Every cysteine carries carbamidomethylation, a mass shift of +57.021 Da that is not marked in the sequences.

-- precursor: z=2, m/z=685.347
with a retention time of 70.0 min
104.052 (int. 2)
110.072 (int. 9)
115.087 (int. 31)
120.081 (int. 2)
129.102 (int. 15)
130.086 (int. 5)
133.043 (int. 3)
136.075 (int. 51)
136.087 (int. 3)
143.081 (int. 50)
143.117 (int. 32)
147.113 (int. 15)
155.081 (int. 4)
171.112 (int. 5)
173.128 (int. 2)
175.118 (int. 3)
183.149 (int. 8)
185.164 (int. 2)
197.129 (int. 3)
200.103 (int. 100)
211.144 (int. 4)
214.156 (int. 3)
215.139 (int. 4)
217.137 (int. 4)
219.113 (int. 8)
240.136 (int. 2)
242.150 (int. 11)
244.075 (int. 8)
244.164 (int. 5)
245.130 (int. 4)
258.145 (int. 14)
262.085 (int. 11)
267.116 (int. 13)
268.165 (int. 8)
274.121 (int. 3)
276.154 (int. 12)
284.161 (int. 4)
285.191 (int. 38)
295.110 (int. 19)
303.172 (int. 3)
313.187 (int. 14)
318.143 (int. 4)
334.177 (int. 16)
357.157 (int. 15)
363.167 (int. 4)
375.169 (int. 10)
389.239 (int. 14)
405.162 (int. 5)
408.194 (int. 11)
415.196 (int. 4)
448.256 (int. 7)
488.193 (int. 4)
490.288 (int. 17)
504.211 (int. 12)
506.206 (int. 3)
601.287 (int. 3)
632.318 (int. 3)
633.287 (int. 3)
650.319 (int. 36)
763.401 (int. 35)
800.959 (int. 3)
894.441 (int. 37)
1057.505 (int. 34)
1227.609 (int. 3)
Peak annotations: y1 +K 147.113, y2 +E 276.154, y3 +I 389.239, y4 +T 490.288, y5 +C 650.319, y6 +I 763.401, y7 +M 894.441, y8 +Y 1057.505, y10 +GL 1227.609, b2 +AA 143.081, b3 +G 200.103, b4 +L 313.187, y1-H2O 129.102, y1-NH3 130.086, y2-H2O 258.145, y5-NH3 633.287, a2 115.087, a4 285.191, internal GL-CO 143.117, internal GL 171.112, internal TI-H2O 197.129, internal TI 215.139, internal MI-CO 217.137, internal AGL 242.150, internal CT-H2O 244.075, internal MI 245.130, internal CT 262.085, internal YM-CO 267.116, internal IC 274.121, internal YM 295.110, internal GLY 334.177, internal ICT-H2O 357.157, internal ICT 375.169, internal MIC 405.162, internal LYM 408.194, internal CTIE 504.211, internal MICT 506.206, Imm-M 104.052, Imm-C(cam) 133.043, Imm-Y 136.075
Best candidate: AAGLYMICTIEK
Match confidence: 0.99
Elemental formula: C60H100N14O18S2
Intensity explained: 87%
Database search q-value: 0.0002
Neutral mass: 1368.679 Da
Residues whose order the peaks leave open: none

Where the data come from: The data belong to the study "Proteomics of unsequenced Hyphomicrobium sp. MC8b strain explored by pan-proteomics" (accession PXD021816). Organism(s): Hyphomicrobium sp. MC8b. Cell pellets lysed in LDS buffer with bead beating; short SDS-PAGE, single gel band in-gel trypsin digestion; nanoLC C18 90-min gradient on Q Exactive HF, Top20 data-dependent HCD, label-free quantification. Peptides were produced with trypsin as the protease. Mass spectrometer used: Q Exactive HF.